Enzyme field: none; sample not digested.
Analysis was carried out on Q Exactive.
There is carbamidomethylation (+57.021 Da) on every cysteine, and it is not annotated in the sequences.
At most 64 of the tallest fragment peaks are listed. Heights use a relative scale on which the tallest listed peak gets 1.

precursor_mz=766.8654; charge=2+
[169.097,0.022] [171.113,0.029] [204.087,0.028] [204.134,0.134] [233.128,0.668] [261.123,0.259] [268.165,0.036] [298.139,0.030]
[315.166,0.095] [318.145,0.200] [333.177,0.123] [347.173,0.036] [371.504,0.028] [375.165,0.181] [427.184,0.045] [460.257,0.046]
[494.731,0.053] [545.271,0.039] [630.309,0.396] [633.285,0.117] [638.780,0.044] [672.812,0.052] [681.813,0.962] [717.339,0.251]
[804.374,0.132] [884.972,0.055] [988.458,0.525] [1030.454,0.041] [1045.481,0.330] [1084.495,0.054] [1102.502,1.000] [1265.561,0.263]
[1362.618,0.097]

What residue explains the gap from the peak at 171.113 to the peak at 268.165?
A difference of 97.052 is observed; it matches proline (P), residue mass 97.053.

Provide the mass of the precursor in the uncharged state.
1531.716 Da; that is (m/z − 1.00728) times 2.

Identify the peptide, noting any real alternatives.
1) VAPYGGPSSSPAEEGK 99%

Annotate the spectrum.
y12 1102.50 | y14^2 681.81 | int(PY-CO) 233.13 | y10 988.46 | y6 630.31 | y11 1045.48 | y13 1265.56 | int(PY) 261.12 | y7 717.34 | int(PYG) 318.15 | int(PYGG) 375.17 | y2 204.13 | y8 804.37 | y3 333.18 | y13^2 633.29 | y14 1362.62 | y3-H2O 315.17 | y12-H2O 1084.50 | y10^2 494.73 | y14-H2O^2 672.81 | int(PAEE) 427.18 | b6 545.27 | b3 268.17 | int(PAE) 298.14 | b2 171.11 | int(AP) 169.10